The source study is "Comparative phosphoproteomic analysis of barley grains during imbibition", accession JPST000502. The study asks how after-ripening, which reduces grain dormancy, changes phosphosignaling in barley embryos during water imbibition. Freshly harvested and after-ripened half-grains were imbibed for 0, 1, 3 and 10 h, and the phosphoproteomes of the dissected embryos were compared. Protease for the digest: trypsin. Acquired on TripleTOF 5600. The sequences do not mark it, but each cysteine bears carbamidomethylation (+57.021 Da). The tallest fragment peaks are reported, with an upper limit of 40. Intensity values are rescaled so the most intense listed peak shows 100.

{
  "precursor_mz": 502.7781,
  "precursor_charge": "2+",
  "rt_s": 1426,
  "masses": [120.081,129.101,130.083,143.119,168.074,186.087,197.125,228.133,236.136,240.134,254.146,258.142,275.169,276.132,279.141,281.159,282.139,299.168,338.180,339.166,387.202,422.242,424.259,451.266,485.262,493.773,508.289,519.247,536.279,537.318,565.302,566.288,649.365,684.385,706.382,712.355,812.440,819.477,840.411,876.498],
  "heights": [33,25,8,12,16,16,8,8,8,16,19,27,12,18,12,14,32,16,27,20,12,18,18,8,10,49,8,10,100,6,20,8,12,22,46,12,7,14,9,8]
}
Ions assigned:
y2 +QK 275.169
y3 +F 422.242
y5 +GG 536.279
y6 +I 649.365
y7 +G 706.382
y8 +I 819.477
y9 +G 876.498
b2 +QG 186.087
b3 +I 299.168
y1-H2O 129.101
y2-NH3 258.142
y5-NH3 519.247
b2-H2O 168.074
b3-H2O 281.159
b4-H2O 338.180
b4-NH3 339.166
b5-H2O 451.266
b6-H2O 508.289
b7-H2O 565.302
b7-NH3 566.288
prec-H2O++ 493.773
GIG internal 228.133
FQ internal 276.132
immonium F 120.081
Top hit: QGIGIGGFQK, 99%
Modified residues: none
Elemental formula: C45H73N13O13
Intensity explained: 72%
Bond coverage: 7 of 9
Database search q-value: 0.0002
Measured neutral mass: 1003.542 Da